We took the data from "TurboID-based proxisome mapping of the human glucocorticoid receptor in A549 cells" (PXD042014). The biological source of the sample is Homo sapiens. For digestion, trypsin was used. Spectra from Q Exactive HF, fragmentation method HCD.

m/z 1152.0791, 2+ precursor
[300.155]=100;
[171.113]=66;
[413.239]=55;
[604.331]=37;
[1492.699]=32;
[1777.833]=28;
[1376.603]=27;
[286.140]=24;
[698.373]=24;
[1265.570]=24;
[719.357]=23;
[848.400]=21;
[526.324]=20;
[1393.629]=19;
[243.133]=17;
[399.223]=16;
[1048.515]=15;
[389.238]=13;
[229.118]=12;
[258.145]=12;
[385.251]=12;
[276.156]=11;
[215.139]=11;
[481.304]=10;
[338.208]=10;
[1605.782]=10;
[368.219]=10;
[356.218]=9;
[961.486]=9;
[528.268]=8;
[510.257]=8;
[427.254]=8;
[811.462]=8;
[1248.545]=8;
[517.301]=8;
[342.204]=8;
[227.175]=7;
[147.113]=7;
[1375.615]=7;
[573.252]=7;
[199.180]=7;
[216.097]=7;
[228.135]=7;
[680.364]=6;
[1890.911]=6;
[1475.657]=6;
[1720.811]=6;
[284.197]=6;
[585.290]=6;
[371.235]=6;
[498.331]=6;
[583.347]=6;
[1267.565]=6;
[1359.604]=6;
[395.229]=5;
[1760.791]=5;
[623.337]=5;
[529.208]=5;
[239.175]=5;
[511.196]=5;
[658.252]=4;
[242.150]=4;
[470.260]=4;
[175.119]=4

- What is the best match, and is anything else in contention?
  AVELLGDIVQNCSLEDSQIEK
Confidence: firm

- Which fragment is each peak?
  147.113,y1 +K
276.156,y2 +E
389.238,y3 +I
517.301,y4 +Q
604.331,y5 +S
719.357,y6 +D
848.400,y7 +E
961.486,y8 +L
1048.515,y9 +S
1265.570,y11 +NC
1393.629,y12 +Q
1492.699,y13 +V
1605.782,y14 +I
1720.811,y15 +D
1777.833,y16 +G
1890.911,y17 +L
171.113,b2 +AV
300.155,b3 +E
413.239,b4 +L
526.324,b5 +L
583.347,b6 +G
698.373,b7 +D
811.462,b8 +I
258.145,y2-H2O
1248.545,y11-NH3
1375.615,y12-H2O
1376.603,y12-NH3
1475.657,y13-NH3
1760.791,y16-NH3
395.229,b4-H2O
680.364,b7-H2O
498.331,a5
199.180,internal LL-CO
215.139,internal EL-CO
216.097,internal SQ
227.175,internal LL
228.135,internal VQ
229.118,internal VE
242.150,internal QI
243.133,internal EL
284.197,internal LLG
286.140,internal LGD
338.208,internal ELL-H2O
342.204,internal VEL
356.218,internal ELL
399.223,internal LLGD

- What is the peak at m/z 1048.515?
  For m/z 1048.515, the assignment is y9: the last 9 residues (SLEDSQIEK), charge 1+.

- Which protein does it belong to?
  Cytochrome b-c1 complex subunit 1, mitochondrial (UQCRC1, P31930), residues 143 to 163.